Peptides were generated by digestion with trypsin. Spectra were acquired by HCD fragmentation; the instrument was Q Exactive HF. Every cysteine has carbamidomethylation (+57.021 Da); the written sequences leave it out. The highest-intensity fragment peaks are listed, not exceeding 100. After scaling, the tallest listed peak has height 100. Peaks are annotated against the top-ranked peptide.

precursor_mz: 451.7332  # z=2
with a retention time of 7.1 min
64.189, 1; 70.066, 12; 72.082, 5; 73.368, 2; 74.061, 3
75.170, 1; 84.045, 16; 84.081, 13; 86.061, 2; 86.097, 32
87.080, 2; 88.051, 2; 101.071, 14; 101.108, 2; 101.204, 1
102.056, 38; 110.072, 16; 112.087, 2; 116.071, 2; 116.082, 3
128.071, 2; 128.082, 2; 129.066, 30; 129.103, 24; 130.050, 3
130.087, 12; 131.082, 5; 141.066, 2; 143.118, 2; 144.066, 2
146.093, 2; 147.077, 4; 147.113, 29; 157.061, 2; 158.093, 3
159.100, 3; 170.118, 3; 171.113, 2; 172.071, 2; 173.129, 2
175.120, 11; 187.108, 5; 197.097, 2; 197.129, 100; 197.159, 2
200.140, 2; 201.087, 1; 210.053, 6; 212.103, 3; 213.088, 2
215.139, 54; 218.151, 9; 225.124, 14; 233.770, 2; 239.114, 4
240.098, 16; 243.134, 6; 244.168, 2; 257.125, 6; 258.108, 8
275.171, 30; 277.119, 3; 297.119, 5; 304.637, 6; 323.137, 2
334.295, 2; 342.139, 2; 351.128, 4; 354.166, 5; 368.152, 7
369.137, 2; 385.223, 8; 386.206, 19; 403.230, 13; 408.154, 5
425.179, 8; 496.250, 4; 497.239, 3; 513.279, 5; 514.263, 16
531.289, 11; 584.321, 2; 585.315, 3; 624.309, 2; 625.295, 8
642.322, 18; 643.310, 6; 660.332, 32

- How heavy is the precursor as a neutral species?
  901.452 Da = 2 × (m/z − 1.00728).

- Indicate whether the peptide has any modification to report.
  No, there is none to report.

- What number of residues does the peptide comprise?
  8 residues.

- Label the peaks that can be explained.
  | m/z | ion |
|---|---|
| 147.113 | y1 |
| 218.151 | y2 |
| 275.171 | y3 |
| 403.230 | y4 |
| 531.289 | y5 |
| 660.332 | y6 |
| 243.134 | b2 |
| 129.103 | y1-H2O |
| 130.087 | y1-NH3 |
| 200.140 | y2-H2O |
| 385.223 | y4-H2O |
| 386.206 | y4-NH3 |
| 514.263 | y5-NH3 |
| 642.322 | y6-H2O |
| 643.310 | y6-NH3 |
| 225.124 | b2-H2O |
| 354.166 | b3-H2O |
| 102.056 | a1 |
| 215.139 | a2 |
| 129.066 | internal GA |
| 240.098 | internal EQ-H2O |
| 257.125 | internal QQ |
| 258.108 | internal EQ |
| 84.045 | immonium E-H2O |
| 84.081 | immonium K-NH3 |
| 86.097 | immonium L/I |
| 101.071 | immonium Q |
| 101.108 | immonium K |

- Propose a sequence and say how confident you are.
  EIEQQGAK
Estimated confidence: firm, 99%

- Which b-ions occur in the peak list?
  b2.

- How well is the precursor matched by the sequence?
  The m/z calculates to 451.7325, so the error is +1.5 ppm.

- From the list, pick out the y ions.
  y1, y2, y3, y4, y5 and y6.

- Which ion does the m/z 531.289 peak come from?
  m/z 531.289 is assigned as y5, that is, the last 5 residues (QQGAK), charge 1+.